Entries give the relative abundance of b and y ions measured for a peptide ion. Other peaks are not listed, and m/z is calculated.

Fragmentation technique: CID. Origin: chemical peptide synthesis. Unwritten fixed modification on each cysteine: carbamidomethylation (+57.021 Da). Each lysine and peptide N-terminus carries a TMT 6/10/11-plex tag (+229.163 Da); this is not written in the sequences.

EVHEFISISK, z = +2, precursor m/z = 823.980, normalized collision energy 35
359.213	47	b1
376.276	26	y1
436.229	2	b5^2
458.281	44	b2
462.292	2	y6^2
463.308	57	y2
492.771	2	b6^2
576.392	25	y3
592.829	2	b8^2
595.340	50	b3
636.345	1	b9^2
644.877	3	y9^2
663.424	100	y4
724.383	66	b4
776.508	51	y5
871.451	56	b5
923.576	88	y6
984.535	60	b6
1052.619	53	y7
1071.567	12	b7
1184.651	8	b8
1189.678	67	y8
1271.683	14	b9
1288.746	27	y9

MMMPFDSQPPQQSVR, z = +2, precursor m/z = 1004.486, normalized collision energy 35
361.219	16	y3
489.278	5	y4
492.251	32	b2
623.292	41	b3
714.389	4	y6
720.344	2	b4
758.864	3	y13^2
811.442	56	y7
867.413	5	b5
939.501	12	y8
982.440	94	b6
1026.533	100	y9
1069.472	7	b7
1141.560	6	y10
1197.530	34	b8
1288.628	3	y11
1294.583	2	b9
1385.681	65	y12
1516.721	11	y13
1519.694	2	b11
1647.762	11	y14
1833.854	3	b14

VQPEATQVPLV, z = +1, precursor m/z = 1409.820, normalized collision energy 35
457.297	4	b2
683.393	5	b4
754.430	6	b5
855.477	6	b6
953.530	2	y9
983.536	40	b7
1081.589	3	y10
1082.604	100	b8
1179.657	2	b9
1292.741	9	b10

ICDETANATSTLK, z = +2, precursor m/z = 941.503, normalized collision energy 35
343.254	12	b1
376.276	25	y1
489.360	13	y2
503.285	9	b2
517.806	1	y8^2
590.407	14	y3
618.312	100	b3
677.440	24	y4
747.354	29	b4
778.487	26	y5
848.402	22	b5
849.524	22	y6
919.439	59	b6
963.567	23	y7
1033.482	27	b7
1034.604	25	y8
1104.519	21	b8
1135.652	29	y9
1205.567	14	b9
1264.695	82	y10
1292.599	7	b10
1379.722	14	y11
1393.647	8	b11
1506.731	18	b12
1539.752	39	y12

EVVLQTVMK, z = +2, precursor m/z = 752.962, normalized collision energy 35
359.213	60	b1
376.276	57	y1
458.281	71	b2
474.791	4	y6^2
507.316	82	y2
557.350	100	b3
573.860	2	y8^2
606.385	44	y3
670.434	77	b4
707.432	84	y4
798.492	57	b5
835.491	67	y5
899.540	33	b6
948.575	96	y6
998.608	32	b7
1047.643	70	y7
1129.649	35	b8
1146.712	41	y8

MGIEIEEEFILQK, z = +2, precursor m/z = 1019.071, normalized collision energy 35
361.211	16	b1
376.276	33	y1
418.232	32	b2
503.810	25	y6^2
504.334	40	y2
531.316	36	b3
617.418	67	y3
632.853	17	y8^2
660.359	100	b4
730.502	29	y4
773.443	44	b5
877.571	50	y5
902.485	64	b6
1006.613	20	y6
1031.528	33	b7
1135.656	46	y7
1160.571	64	b8
1264.699	55	y8
1307.639	62	b9
1377.783	49	y9
1420.723	62	b10
1506.825	34	y10
1533.807	30	b11
1619.909	6	y11
1661.866	19	b12
1676.931	25	y12

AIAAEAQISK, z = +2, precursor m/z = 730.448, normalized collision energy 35
301.207	53	b1
376.276	71	y1
414.291	62	b2
463.308	62	y2
485.328	50	b3
488.287	15	y7^2
556.366	42	b4
576.392	36	y3
685.408	95	b5
704.450	43	y4
756.445	41	b6
775.488	75	y5
884.504	54	b7
904.530	52	y6
975.567	66	y7
997.588	39	b8
1046.604	100	y8
1084.620	31	b9
1159.688	29	y9

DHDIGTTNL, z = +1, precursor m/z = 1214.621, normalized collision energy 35
345.197	4	b1
482.256	9	b2
597.283	100	b3
618.346	1	y6
710.367	49	b4
767.389	21	b5
868.436	14	b6
870.432	24	y8
969.484	11	b7
1083.527	62	b8

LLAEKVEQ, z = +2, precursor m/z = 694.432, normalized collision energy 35
343.254	15	b1
456.338	13	b2
507.342	26	b5^2
527.375	7	b3
556.876	34	b6^2
621.397	100	b7^2
656.418	12	b4
732.445	11	y4
861.488	9	y5
932.525	18	y6
1013.676	2	b5
1045.609	22	y7
1112.744	2	b6
1241.787	1	b7

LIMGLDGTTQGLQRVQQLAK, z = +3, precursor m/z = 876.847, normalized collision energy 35
343.254	47	b1
344.731	5	y4^2
376.276	29	y1
447.313	19	y2
456.338	53	b2
458.295	1	y6^2
536.345	4	y7^2
560.397	18	y3
587.379	36	b3
600.375	8	y8^2
644.400	28	b4
656.917	3	y9^2
685.427	13	y10^2
688.456	14	y4
749.457	13	y11^2
757.484	29	b5
799.981	17	y12^2
816.514	21	y5
850.504	18	y13^2
857.480	21	b14^2
879.015	53	y14^2
907.014	6	b15^2
915.582	18	y6
929.533	8	b7
936.529	37	y15^2
971.043	14	b16^2
993.071	19	y16^2
1021.581	76	y17^2
1030.580	9	b8
1035.072	10	b17^2
1071.684	8	y7
1087.102	100	y18^2
1091.614	22	b18^2
1127.133	18	b19^2
1131.628	5	b9
1143.644	100	y19^2
1199.742	18	y8
1259.687	8	b10
1312.826	3	y9
1316.708	3	b11
1369.848	6	y10
1429.792	4	b12
1497.906	1	y11
1557.851	3	b13
1598.954	6	y12
1757.023	3	y14

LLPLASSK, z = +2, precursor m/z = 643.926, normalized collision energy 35
343.254	43	b1
376.276	4	y1
416.260	1	y6^2
456.338	59	b2
463.308	6	y2
472.803	2	y7^2
550.340	13	y3
553.391	1	b3
621.377	12	y4
666.475	5	b4
734.461	4	y5
737.512	6	b5
824.544	2	b6
831.514	100	y6
911.576	1	b7
944.598	19	y7

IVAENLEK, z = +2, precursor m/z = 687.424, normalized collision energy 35
343.254	53	b1
376.276	43	y1
442.323	44	b2
505.318	26	y2
513.360	28	b3
618.402	18	y3
642.402	40	b4
732.445	44	y4
756.445	25	b5
861.488	33	y5
869.529	22	b6
932.525	75	y6
998.572	41	b7
1031.593	100	y7

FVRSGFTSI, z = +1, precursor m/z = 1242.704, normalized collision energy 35
377.239	20	b1
476.307	50	b2
611.304	1	y6
632.408	57	b3
719.440	15	b4
767.405	19	y7
776.462	9	b5
866.473	31	y8
923.530	17	b6
1024.578	40	b7
1111.610	100	b8

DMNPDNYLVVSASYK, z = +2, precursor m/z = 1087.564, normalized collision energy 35
345.197	18	b1
376.276	23	y1
476.238	17	b2
539.339	20	y2
590.281	63	b3
626.371	31	y3
629.866	1	y9^2
686.887	2	y10^2
687.333	9	b4
697.408	23	y4
744.401	2	y11^2
784.440	94	y5
792.927	2	y12^2
802.360	100	b5
849.949	2	y13^2
883.509	80	y6
915.469	4	y14^2
916.403	35	b6
982.577	53	y7
1095.661	19	y8
1192.551	54	b8
1258.724	19	y9
1291.619	63	b9
1372.767	76	y10
1390.687	45	b10
1477.719	8	b11
1487.794	4	y11
1548.757	5	b12
1584.847	58	y12
1635.789	5	b13
1698.890	11	y13
1798.852	3	b14
1829.931	7	y14